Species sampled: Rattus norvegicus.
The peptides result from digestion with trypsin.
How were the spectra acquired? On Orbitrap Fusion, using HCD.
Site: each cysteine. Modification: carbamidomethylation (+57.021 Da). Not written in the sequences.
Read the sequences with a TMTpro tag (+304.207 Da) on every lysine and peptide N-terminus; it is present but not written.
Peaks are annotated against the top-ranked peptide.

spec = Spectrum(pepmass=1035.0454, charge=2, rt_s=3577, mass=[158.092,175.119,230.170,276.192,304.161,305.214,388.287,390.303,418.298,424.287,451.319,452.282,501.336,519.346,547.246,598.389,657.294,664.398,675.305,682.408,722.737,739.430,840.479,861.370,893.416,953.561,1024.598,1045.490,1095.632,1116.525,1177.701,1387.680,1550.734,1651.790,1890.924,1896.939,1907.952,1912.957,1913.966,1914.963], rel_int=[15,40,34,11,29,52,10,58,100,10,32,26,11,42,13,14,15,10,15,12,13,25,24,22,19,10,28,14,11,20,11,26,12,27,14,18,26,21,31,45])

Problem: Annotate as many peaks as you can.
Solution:
175.119	y1 +R
304.161	y2 +E
547.246	y4 +NE
675.305	y5 +Q
861.370	y7 +GE
1045.490	y9 +AI
1116.525	y10 +A
1387.680	y13 +GTI
1550.734	y14 +Y
1651.790	y15 +T
418.298	b1 +L
519.346	b2 +T
682.408	b3 +Y
739.430	b4 +G
840.479	b5 +T
953.561	b6 +I
1024.598	b7 +A
1095.632	b8 +A
158.092	y1-17
657.294	y5-18
501.336	b2-18
664.398	b3-18
390.303	a1
305.214	cleaved tag

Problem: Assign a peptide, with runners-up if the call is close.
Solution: {"LTYGTIAAIGEQNEER": "firm, 99%"}

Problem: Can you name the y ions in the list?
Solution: y1, y2, y4, y5, y7, y9, y10, y13, y14 and y15.

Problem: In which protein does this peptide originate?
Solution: Endothelin-converting enzyme-like 1 (Ecel1, Q9JHL3), residues 146 to 161.

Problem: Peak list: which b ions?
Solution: b1, b2, b3, b4, b5, b6, b7 and b8.